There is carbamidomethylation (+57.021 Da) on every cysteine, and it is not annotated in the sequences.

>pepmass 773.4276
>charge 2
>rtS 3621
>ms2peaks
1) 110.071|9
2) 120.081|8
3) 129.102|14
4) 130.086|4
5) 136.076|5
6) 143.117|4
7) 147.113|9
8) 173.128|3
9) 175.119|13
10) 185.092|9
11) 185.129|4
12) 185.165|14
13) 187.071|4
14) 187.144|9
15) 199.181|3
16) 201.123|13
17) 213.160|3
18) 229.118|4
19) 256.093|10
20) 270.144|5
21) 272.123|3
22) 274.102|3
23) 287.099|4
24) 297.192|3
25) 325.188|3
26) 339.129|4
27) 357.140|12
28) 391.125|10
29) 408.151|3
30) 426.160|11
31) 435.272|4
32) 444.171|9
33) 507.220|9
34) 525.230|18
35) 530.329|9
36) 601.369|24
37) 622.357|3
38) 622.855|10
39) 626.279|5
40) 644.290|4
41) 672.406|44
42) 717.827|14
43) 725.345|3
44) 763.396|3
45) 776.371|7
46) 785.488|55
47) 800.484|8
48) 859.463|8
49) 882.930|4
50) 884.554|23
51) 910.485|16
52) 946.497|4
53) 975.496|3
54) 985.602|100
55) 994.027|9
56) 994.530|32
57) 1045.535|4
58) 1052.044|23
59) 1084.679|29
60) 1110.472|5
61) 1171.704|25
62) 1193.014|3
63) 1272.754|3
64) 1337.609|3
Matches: {"DGTTSVTVLAAELLR": "99%"}
Modifications: none
Elemental formula: C66H116N18O24
Calculated monoisotopic mass: 1544.8410 Da
Error: -0.2 ppm
Backbone bonds with an ion: 10 of 14
From protein: T-complex protein 1 subunit beta (CCT2, P78371)
Organism: Homo sapiens
Observed mass: 1544.841 Da
Stretches of unproven order: D1-T3, E12-L14
Peak assignments: y(1) (175.119); y(4) (530.329); y(5) (601.369); y(6) (672.406); y(7) (785.488); y(8) (884.554); y(9) (985.602); y(10) (1084.679); y(11) (1171.704); y(12) (1272.754); b(3) (274.102); b(3)-H2O (256.093); b(4)-H2O (357.140); b(5)-H2O (444.171); b(7)-H2O (644.290); VT-CO internal (173.128); LA internal (185.129); VL-CO internal (185.165); VT internal (201.123); VL internal (213.160); AAE internal (272.123)

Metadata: Organism of origin: Homo sapiens. Ions fragmented via HCD.